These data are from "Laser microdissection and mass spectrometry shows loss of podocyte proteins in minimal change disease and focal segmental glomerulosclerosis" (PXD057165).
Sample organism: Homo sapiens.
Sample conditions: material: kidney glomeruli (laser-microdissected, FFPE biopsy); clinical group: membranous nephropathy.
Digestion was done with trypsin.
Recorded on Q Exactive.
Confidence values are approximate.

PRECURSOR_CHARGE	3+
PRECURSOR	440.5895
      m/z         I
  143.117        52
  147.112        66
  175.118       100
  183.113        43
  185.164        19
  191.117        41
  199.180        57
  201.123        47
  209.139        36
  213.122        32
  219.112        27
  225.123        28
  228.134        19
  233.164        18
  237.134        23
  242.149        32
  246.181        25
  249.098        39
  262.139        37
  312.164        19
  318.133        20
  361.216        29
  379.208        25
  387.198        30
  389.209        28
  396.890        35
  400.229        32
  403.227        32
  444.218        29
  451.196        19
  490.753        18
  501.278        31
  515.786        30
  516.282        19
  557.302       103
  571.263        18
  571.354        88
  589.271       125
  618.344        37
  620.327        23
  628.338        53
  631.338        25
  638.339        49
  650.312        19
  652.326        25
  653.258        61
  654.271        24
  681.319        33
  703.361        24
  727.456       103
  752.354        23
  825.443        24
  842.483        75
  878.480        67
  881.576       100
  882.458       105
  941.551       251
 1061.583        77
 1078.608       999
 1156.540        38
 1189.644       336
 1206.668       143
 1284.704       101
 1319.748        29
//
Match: LQHVDRPLSVR (0.99)
Modifications: none | Chemical formula: C57H98N20O16 | Monoisotopic mass: 1318.7470 Da | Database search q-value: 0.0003 | From protein: Platelet-derived growth factor receptor beta (PDGFRB, P09619) | Residues the ladder does not order: P7-L8, S9-V10
Assignments: y(1) at 175.12; int(LS-H2O) at 183.11; int(LS) at 201.12; int(HV-CO) at 209.14; b(2)-NH3 at 225.12; int(HV) at 237.13; b(2) at 242.15; y(3) at 361.22; b(3) at 379.21; y(5) at 571.35; y(6) at 727.46; y(7) at 842.48; y(8) at 941.55; y(9)-NH3 at 1061.58; y(9) at 1078.61; y(10)-NH3 at 1189.64; y(10) at 1206.67; precursor at 1319.75